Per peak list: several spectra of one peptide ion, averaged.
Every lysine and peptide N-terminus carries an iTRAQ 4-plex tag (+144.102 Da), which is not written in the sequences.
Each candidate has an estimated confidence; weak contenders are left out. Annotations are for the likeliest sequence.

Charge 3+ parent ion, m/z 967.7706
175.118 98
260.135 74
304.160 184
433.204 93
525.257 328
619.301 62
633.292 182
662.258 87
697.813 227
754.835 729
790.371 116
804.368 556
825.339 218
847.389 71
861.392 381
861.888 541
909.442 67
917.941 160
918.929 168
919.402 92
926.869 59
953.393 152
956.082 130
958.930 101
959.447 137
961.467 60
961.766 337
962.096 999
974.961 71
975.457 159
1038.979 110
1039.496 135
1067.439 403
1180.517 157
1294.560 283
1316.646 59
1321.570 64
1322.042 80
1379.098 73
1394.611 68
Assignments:
- 175.118: y1
- 304.160: y2
- 433.204: y3
- 825.339: y6
- 953.393: y7
- 1067.439: y8
- 1180.517: y9
- 1294.560: y10
- 1321.570: y21++
- 260.135: b1
- 525.257: b7++
- 633.292: b9++
- 1394.611: b10
- 697.813: b10++
- 754.835: b11++
- 804.368: b12++
- 861.392: b13++
- 917.941: b14++
- 974.961: b15++
- 1038.979: b16++
- 961.766: precursor-H2O+++
- 962.096: precursor-NH3+++
- 861.888: b13++ isotope
- 975.457: b15++ isotope
- 1039.496: b16++ isotope
Suggested sequence: DSNSNKDSEENVNLNQYNDEER
ID confidence: near certain, 99%
Next best: none in contention
Mods: only the fixed ones | Molecular formula: C110[13C]6H181N35[15N]2O50 | Intensity explained: 83% | Residues whose order the peaks leave open: S2-D7, S8-E9, Y17-D19

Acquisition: Sample species: Plasmodium falciparum. Acquired with HCD fragmentation.